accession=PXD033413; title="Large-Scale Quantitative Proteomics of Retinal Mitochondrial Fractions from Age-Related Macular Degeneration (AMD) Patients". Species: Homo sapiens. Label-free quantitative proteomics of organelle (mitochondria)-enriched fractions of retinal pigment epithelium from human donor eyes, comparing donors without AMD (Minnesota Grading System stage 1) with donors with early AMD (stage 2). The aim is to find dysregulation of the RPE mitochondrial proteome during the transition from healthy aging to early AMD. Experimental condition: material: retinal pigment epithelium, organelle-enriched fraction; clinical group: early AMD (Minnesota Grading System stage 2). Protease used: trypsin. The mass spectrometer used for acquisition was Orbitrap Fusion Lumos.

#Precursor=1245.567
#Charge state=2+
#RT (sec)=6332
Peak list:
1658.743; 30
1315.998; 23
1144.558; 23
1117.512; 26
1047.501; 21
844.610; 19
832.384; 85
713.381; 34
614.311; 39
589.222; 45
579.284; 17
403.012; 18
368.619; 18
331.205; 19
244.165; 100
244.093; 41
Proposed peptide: DQLKEVWEETDGLDPNDFDPK - 0.90
Calculated monoisotopic mass: 2489.1234 Da; Cleavages seen: 6 of 20; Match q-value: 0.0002; Source protein: Nucleobindin-2 (NUCB2, P80303); Organism: Homo sapiens; Order not fixed by the main ion series: D1-Q2, L3-E5, W7-D11, G12-D14, P15-D19, P20-K21
Explained peaks: 244.093 [b2]; 244.165 [y2]; 589.222 [int. PNDFD]; 614.311 [b5]; 713.381 [b6]; 832.384 [y7]; 1117.512 [y10]; 1658.743 [b14]